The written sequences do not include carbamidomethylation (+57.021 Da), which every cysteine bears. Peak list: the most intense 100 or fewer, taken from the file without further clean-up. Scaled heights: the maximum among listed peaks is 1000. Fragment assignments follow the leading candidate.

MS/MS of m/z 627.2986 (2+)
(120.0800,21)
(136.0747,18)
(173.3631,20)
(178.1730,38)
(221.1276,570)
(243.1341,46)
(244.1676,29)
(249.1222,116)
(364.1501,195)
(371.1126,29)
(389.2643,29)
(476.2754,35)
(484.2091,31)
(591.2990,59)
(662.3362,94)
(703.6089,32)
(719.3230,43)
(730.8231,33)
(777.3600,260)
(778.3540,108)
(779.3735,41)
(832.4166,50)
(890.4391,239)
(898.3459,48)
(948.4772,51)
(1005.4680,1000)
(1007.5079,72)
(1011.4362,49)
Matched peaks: F immonium = 120.0800 | a2 = 221.1276 | LE internal = 243.1341 | b2 = 249.1222 | b3 = 364.1501 | y4 = 476.2754 | y5 = 591.2990 | y6 = 662.3362 | y7 = 777.3600 | y8 = 890.4391 | y9 = 1005.4680
Possible sequences:
* TFDIDADSLEK 99%
Formula: C54H84N12O22
Calculated monoisotopic mass: 1252.5823 Da
Precursor mass error: +0.3 ppm
Explained intensity: 79%
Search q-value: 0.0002
Species: Drosophila melanogaster
Measured neutral mass: 1252.583 Da

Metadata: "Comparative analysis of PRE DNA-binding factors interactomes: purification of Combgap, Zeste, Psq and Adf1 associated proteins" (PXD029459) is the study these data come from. Sample species: Drosophila melanogaster. The sample: strain: S2 cells; material: nuclear extract; extract: immunoprecipitation eluate. Digestion protease: trypsin. MS instrument: Orbitrap Fusion Lumos.